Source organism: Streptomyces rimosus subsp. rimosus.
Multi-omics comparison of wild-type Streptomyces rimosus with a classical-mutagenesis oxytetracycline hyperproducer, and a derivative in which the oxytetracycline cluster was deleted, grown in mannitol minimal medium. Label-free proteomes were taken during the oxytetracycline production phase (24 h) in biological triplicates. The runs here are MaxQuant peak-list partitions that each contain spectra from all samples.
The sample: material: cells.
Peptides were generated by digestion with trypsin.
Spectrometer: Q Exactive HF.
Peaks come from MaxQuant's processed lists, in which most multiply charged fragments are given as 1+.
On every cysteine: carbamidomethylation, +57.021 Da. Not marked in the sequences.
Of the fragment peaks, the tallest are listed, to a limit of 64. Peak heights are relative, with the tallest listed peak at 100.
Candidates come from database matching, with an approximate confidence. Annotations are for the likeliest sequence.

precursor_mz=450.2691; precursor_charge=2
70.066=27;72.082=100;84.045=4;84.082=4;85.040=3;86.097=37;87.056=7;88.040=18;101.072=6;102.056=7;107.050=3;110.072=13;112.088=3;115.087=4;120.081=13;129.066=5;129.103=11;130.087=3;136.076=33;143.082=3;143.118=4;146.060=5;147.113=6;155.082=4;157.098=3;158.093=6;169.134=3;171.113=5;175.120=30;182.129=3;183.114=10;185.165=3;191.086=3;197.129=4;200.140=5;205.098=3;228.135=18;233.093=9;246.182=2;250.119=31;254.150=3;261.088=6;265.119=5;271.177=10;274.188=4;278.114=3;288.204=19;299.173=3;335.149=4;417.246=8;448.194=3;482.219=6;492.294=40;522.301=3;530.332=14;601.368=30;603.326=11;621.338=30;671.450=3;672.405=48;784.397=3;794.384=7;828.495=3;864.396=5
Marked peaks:
immonium V	72.082
immonium E-H2O	84.045
immonium L/I	86.097
a2	101.072
immonium E	102.056
immonium R-NH3	112.088
int AA-CO	115.087
b2	129.066
int GV-CO	129.103
int AA	143.082
int VA-CO	143.118
int GV	157.098
y1-NH3	158.093
int VA	171.113
y1	175.120
a3	200.140
b3	228.135
y2-NH3	271.177
y2	288.204
b4	299.173
y3	417.246
y4	530.332
y5	601.368
y6	672.405
y8	828.495
Putative peptide: AGVAALELR
Confidence: firm
Modifications: none
Precursor error: +0.0 ppm
Explained intensity: 53%
Bonds covered: 8 of 8
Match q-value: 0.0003
Organism: Streptomyces rimosus